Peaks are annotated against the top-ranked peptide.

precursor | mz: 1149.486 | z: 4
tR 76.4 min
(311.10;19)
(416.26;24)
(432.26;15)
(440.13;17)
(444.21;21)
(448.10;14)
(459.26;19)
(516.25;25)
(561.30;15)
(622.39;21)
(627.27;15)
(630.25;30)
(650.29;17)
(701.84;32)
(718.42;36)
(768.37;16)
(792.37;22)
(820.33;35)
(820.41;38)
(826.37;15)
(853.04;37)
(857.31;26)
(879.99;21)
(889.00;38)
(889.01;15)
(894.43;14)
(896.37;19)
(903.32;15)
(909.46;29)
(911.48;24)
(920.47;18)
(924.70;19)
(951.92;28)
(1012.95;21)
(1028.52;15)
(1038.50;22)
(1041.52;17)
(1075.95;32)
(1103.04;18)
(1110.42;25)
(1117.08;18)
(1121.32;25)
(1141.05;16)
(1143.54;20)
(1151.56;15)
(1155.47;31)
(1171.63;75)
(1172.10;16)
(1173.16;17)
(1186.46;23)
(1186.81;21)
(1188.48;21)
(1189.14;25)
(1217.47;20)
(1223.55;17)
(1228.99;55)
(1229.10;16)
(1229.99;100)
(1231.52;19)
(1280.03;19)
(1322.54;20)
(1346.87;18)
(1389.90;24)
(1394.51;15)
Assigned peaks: {"y16^2+": 951.92, "y19^2+ +C[Carbamidomethyl]SC[Carbamidomethyl]": 1155.47, "y20^2+ +F": 1228.99, "y30^3+": 1186.46, "b8": 909.46, "b9 +E": 1038.50}
Possible sequences:
1. FVAISDLYEPIDDGC[Carbamidomethyl]ESQVFC[Carbamidomethyl]SC[Carbamidomethyl]SYDATTHFETTC[Carbamidomethyl]NDIK [0.60]

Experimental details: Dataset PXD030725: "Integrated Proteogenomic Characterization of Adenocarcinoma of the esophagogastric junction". Species of origin: Homo sapiens. Conditions of this sample: material: esophagogastric junction tissue. Digestion protease: trypsin. The data come from autoflex.